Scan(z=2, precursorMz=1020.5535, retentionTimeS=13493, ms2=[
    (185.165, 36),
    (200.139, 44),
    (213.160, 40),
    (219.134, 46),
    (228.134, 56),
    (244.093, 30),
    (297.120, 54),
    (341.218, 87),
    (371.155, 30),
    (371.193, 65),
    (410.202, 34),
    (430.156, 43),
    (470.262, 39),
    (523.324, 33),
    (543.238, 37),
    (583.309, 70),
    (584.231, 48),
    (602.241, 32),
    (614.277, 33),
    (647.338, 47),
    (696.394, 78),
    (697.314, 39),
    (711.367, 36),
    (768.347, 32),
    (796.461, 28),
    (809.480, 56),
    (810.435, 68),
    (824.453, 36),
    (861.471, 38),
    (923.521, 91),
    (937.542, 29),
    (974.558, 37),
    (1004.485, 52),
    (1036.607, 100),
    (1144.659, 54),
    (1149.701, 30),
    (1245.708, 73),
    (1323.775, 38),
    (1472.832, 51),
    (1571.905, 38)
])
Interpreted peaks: 219.13 [y2+] | 1004.49 [y10+] | 213.16 [b2+] | 341.22 [b3+] | 711.37 [b7+] | 810.44 [b8+] | 923.52 [b9+] | 1036.61 [b10+] | 185.17 [a2+] | 371.16 [int PASD] | 430.16 [int ADQD] | 583.31 [int PASDVL]
Best match: LVQPASDVLILADQDATASL [0.90]
Mods: none; Theoretical neutral mass: 2039.0787 Da; Stretches of unproven order: L1-V2, P4-D7, L11-A18, S19-L20

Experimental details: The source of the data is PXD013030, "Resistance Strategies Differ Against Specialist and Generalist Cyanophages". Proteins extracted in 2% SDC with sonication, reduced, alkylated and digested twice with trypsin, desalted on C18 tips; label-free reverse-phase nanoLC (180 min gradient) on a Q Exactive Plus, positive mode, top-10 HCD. Experimental condition: organism: Synechococcus; treatment: cyanophage infection. Digestion was done with trypsin. The experiment used HCD for fragmentation.